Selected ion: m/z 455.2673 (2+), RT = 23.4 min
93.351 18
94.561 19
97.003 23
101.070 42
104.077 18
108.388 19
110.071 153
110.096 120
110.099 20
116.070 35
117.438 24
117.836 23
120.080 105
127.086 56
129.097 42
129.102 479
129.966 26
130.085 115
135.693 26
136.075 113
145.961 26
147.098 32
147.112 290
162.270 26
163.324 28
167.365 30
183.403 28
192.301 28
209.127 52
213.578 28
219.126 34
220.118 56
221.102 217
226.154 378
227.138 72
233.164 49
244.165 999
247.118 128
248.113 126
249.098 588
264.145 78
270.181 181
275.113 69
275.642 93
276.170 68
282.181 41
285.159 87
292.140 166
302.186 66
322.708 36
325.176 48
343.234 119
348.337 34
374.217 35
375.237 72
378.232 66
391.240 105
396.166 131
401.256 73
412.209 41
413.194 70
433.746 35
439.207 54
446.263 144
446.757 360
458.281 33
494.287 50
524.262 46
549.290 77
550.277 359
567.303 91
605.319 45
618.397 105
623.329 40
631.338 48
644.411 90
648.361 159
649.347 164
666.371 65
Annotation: no assignments
Candidates: no peptide assigned
Observed mass: 908.520 Da

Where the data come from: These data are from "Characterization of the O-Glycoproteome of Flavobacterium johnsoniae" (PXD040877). The biological source of the sample is Flavobacterium johnsoniae UW101. Cells fractionated into membrane, soluble and culture fluid; SDS-PAGE, 12 gel bands excised, in-gel trypsin digestion; label-free LC-MS/MS on Orbitrap Fusion Lumos. Sample details: strain: UW101; extract: SDS-PAGE gel bands, trypsin digest. The protease used was trypsin. Acquisition was done on Orbitrap Fusion Lumos.